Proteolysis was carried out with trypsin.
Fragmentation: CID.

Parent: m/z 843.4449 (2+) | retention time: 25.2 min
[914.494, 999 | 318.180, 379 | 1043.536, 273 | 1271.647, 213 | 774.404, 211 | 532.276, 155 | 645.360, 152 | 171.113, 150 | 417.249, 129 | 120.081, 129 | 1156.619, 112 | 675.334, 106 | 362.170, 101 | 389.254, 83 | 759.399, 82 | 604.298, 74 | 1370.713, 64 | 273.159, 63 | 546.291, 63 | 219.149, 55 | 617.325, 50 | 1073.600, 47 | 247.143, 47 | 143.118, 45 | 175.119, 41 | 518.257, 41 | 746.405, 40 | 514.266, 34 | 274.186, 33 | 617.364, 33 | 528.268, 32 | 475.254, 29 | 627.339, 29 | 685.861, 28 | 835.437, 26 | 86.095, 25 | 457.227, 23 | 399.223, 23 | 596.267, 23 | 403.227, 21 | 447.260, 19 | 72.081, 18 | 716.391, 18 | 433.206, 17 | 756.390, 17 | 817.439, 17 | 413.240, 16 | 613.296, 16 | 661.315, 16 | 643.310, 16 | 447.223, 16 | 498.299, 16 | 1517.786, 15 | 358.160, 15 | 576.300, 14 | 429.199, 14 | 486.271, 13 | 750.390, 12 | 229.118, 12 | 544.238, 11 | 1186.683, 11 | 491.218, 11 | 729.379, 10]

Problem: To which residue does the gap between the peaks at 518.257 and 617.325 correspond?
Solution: Spacing 99.068 -> valine (V), residue mass 99.068.

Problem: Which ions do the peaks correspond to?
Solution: 175.119: y1 +R, 274.186: y2 +V, 403.227: y3 +E, 518.257: y4 +D, 617.325: y5 +V, 716.391: y6 +V, 817.439: y7 +T, 914.494: y8 +P, 1043.536: y9 +E, 1156.619: y10 +L, 1271.647: y11 +D, 1370.713: y12 +V, 685.861: y12(2+), 229.118: int DL, 358.160: int DLE, 457.227: int VDLE, 72.081: V immonium, 86.095: L/I immonium

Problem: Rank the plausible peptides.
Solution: AIMVDLEPTVVDEVR [0.99]

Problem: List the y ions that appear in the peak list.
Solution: y1, y2, y3, y4, y5, y6, y7, y8, y9, y10, y11 and y12.

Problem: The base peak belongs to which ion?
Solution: The signal at m/z 914.494 corresponds to y8, namely the last 8 residues (PTVVDEVR), charge 1+.

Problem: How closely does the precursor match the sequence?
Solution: The calculated m/z equals 843.4426; accordingly, the error equals +2.8 ppm.

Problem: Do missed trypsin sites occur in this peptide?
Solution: Missed cleavages: none.